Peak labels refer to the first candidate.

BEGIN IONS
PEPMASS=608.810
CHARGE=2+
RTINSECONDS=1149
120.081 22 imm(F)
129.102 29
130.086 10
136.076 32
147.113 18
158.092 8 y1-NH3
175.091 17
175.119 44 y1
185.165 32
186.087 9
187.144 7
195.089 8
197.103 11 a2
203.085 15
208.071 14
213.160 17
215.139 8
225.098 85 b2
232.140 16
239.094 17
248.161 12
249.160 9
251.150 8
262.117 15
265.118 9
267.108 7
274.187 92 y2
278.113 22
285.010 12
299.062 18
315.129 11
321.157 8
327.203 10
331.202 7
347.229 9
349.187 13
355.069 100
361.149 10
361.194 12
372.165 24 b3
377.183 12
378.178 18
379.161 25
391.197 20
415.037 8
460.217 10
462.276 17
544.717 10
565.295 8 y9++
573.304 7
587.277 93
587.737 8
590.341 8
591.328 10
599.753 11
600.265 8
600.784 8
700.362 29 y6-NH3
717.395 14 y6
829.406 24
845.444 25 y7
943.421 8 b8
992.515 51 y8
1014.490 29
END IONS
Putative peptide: SHFQQSLDVR (99%)
Share of listed intensity explained: 33%; Bond coverage: 6 of 9; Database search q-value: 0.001; From protein: Glutamine and serine-rich protein 1 (QSER1, Q2KHR3); Residues: 888-897; Species: Homo sapiens; Neutral mass: 1215.605 Da; Residues whose order the peaks leave open: Q5-D8

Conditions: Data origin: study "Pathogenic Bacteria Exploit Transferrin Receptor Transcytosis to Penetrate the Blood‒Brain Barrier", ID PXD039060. Taxonomy: Homo sapiens. The peptides come from proteins digested with trypsin. Which instrument and fragmentation? Q Exactive HF and HCD.